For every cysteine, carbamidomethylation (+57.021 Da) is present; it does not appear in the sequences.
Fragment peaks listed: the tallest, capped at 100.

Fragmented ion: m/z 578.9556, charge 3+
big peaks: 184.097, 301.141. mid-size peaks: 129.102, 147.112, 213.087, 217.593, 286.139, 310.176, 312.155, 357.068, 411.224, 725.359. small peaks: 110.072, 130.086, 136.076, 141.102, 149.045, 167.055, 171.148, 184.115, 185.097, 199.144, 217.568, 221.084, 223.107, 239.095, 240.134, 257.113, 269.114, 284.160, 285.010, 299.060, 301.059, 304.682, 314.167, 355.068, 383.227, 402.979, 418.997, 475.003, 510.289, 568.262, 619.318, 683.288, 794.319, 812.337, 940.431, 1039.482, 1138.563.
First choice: GK[+100.0160]PDVVVKEDEEYK
Match confidence: strong
Other contenders: none close
PTMs: succinylation on K2
Theoretical neutral mass: 1733.8360 Da
Precursor error: +5.2 ppm
Cleavages seen: 9 of 13
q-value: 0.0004
From protein: Acetyl-CoA acetyltransferase, mitochondrial (Acat1, Q8QZT1)
Location: 241-254
Neutral mass: 1733.845 Da
Marked peaks:
| m/z | ion |
|---|---|
| 129.10 | y1-H2O |
| 310.18 | y2 |
| 286.14 | b2 |
| 725.36 | y12(2+) |
| 147.11 | y1 |
| 136.08 | imm. Y |
| 940.43 | y7 |
| 130.09 | y1-NH3 |
| 812.34 | y6 |
| 619.32 | y10(2+) |
| 1138.56 | y9 |
| 683.29 | y5 |
| 269.11 | b2-NH3 |
| 794.32 | y6-H2O |
| 568.26 | y4 |

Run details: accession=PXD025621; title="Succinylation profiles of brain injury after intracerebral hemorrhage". The sample under study is from Mus musculus. Sample conditions: strain: C57BL/6; material: brain tissue; treatment: sham (saline injection); time: 3 days after surgery; extract: succinyllysine-enriched peptides. enzyme=trypsin. Instrument: Q Exactive HF, HCD.